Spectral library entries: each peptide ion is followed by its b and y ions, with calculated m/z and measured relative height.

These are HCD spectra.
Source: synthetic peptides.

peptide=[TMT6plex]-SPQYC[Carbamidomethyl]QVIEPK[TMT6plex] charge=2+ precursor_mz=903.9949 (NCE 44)
* 317.202; 59 b1
* 376.276; 31 y1
* 414.255; 2 b2
* 473.328; 100 y2
* 542.314; 26 b3
* 602.371; 8 y3
* 705.377; 12 b4
* 715.455; 5 y4
* 814.524; 2 y5
* 865.408; 8 b5
* 993.466; 13 b6
* 1092.535; 5 b7
* 1205.619; 2 b8

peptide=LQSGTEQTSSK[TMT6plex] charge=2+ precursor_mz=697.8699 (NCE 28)
* 242.150; 92 b2
* 329.182; 22 b3
* 376.276; 25 y1
* 463.308; 48 y2
* 487.251; 8 b5
* 550.340; 91 y3
* 577.299; 73 y9 2+
* 616.294; 18 b6
* 641.328; 20 y10 2+
* 651.387; 100 y4
* 744.352; 14 b7
* 779.446; 68 y5
* 908.489; 42 y6
* 1009.536; 16 y7
* 1066.558; 30 y8
* 1153.590; 76 y9

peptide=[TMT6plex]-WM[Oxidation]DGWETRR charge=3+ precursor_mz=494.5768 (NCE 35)
* 166.114; 2 y2 2+
* 175.119; 32 y1
* 216.638; 24 y3 2+
* 281.159; 2 y4 2+
* 331.220; 2 y2
* 374.198; 4 y5 2+
* 402.709; 100 y6 2+
* 416.250; 11 b1
* 432.268; 5 y3
* 460.223; 3 y7 2+
* 561.310; 6 y4
* 563.285; 2 b2
* 678.312; 8 b3
* 735.333; 6 b4
* 804.411; 2 y6
* 921.413; 1 b5
* 1050.455; 1 b6

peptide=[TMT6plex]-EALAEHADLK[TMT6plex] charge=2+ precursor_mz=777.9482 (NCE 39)
* 359.213; 54 b1
* 376.276; 45 y1
* 406.745; 5 y5 2+
* 430.250; 66 b2
* 440.740; 3 b6 2+
* 476.258; 2 b7 2+
* 489.360; 100 y2
* 506.785; 2 y7 2+
* 533.772; 10 b8 2+
* 543.334; 58 b3
* 598.845; 3 y9 2+
* 604.387; 29 y3
* 614.371; 50 b4
* 675.424; 38 y4
* 743.414; 60 b5
* 812.483; 38 y5
* 880.473; 26 b6
* 941.525; 13 y6
* 951.510; 12 b7
* 1012.562; 19 y7
* 1066.537; 33 b8
* 1125.646; 6 y8
* 1179.621; 6 b9
* 1196.684; 12 y9

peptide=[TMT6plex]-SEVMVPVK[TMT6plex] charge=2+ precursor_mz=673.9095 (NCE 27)
* 317.202; 11 b1
* 376.276; 27 y1
* 446.245; 26 b2
* 475.344; 2 y2
* 545.313; 24 b3
* 572.397; 100 y3
* 671.465; 17 y4
* 676.354; 37 b4
* 775.422; 58 b5
* 802.506; 14 y5
* 872.475; 1 b6
* 901.574; 9 y6
* 971.543; 6 b7
* 1030.617; 3 y7

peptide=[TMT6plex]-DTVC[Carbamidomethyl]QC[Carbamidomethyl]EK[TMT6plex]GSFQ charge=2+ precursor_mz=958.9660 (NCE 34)
* 147.076; 10 y1
* 345.197; 100 b1
* 446.245; 58 b2
* 545.313; 40 b3
* 705.344; 24 b4
* 740.370; 25 b8 2+
* 768.881; 24 b9 2+
* 795.456; 29 y5
* 812.397; 33 b10 2+
* 833.402; 21 b5
* 885.931; 15 b11 2+
* 924.499; 12 y6
* 993.433; 15 b6
* 1084.529; 14 y7
* 1122.476; 19 b7
* 1212.588; 7 y8
* 1372.619; 18 y9
* 1471.687; 8 y10
* 1572.735; 8 y11

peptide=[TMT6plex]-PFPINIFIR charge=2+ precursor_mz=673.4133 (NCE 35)
* 175.119; 100 y1
* 288.203; 12 y2
* 327.223; 4 b1
* 435.271; 5 y3
* 474.291; 78 b2
* 548.355; 5 y4
* 662.398; 6 y5
* 684.428; 14 b4
* 798.471; 54 b5
* 872.535; 72 y7
* 911.555; 38 b6
* 1019.604; 18 y8
* 1058.624; 29 b7
* 1171.708; 21 b8

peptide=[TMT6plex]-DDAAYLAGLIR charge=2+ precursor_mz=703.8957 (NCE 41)
* 175.119; 79 y1
* 288.203; 8 y2
* 345.197; 25 b1
* 401.287; 3 y3
* 458.309; 10 y4
* 460.224; 67 b2
* 529.346; 11 y5
* 531.261; 28 b3
* 602.298; 71 b4
* 642.430; 10 y6
* 765.362; 100 b5
* 805.493; 11 y7
* 876.530; 12 y8
* 878.446; 33 b6
* 947.567; 59 y9
* 949.483; 19 b7
* 1006.504; 46 b8
* 1062.594; 30 y10
* 1119.588; 7 b9

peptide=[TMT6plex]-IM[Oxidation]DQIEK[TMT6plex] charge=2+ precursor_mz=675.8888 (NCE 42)
* 343.254; 81 b1
* 376.276; 100 y1
* 431.248; 3 y5 2+
* 490.290; 7 b2
* 505.318; 67 y2
* 605.317; 13 b3
* 618.402; 29 y3
* 733.375; 6 b4
* 746.461; 43 y4
* 861.488; 15 y5
* 975.502; 2 b6

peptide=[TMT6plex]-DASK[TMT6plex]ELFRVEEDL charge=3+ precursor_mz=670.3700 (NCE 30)
* 132.102; 25 y1
* 247.129; 33 y2
* 345.197; 83 b1
* 416.234; 17 b2
* 430.766; 25 b4 2+
* 495.287; 100 b5 2+
* 551.829; 75 b6 2+
* 625.363; 50 b7 2+
* 703.414; 8 b8 2+
* 797.438; 17 y11 2+
* 832.956; 67 y12 2+
* 881.991; 17 b11 2+
* 939.504; 8 b12 2+
* 1020.536; 17 y8